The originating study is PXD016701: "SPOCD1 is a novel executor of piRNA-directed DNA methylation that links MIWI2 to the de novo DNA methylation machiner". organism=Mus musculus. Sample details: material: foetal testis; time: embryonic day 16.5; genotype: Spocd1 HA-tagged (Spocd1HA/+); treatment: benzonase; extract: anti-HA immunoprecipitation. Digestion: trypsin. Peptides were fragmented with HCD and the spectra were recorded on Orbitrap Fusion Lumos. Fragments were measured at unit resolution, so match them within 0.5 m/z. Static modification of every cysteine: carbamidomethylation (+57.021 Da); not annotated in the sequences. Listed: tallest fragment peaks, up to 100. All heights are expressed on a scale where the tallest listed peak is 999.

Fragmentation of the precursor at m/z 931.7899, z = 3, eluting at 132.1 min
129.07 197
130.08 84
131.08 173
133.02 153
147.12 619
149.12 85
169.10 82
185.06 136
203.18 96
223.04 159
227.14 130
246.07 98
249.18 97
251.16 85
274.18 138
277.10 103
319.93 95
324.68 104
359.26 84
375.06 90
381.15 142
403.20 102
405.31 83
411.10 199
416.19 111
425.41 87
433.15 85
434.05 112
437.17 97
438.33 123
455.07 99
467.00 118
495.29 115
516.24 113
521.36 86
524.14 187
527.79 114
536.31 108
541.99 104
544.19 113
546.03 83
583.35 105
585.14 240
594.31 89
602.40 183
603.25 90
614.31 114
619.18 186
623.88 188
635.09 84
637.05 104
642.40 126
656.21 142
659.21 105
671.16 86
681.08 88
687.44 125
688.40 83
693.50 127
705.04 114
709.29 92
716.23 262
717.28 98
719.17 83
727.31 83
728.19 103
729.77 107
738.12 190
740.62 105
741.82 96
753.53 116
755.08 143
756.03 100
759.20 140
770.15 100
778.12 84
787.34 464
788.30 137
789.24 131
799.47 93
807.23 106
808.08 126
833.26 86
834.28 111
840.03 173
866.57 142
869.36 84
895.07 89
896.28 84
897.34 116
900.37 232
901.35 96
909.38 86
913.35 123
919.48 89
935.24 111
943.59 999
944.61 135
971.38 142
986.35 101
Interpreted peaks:
y1 147.12
y2 246.07
y3 359.26
y4 416.19
y6 602.40
y7 716.23
y8 787.34
y9 900.37
y10 971.38
y15^2+ 753.53
y17^2+ 866.57
y18^2+ 895.07
y19^2+ 943.59
b2 251.16
b3 411.10
b4 524.14
a2 223.04
y6 M+1 603.25
y7 M+1 717.28
y8 M+1 788.30
y9 M+1 901.35
Peptide: SYCLLEAAPGPEGFGLCALANGEGLVK, probability 99%
Modifications: only the fixed ones
Theoretical neutral mass: 2792.3513 Da
Precursor mass error: -1.2 ppm
Share of listed intensity explained: 34%
Bond coverage: 16 of 26
Taxon: Mus musculus
Residues the ladder does not order: S1-Y2, L5-A8, P11-E12, G13-C17, G22-E23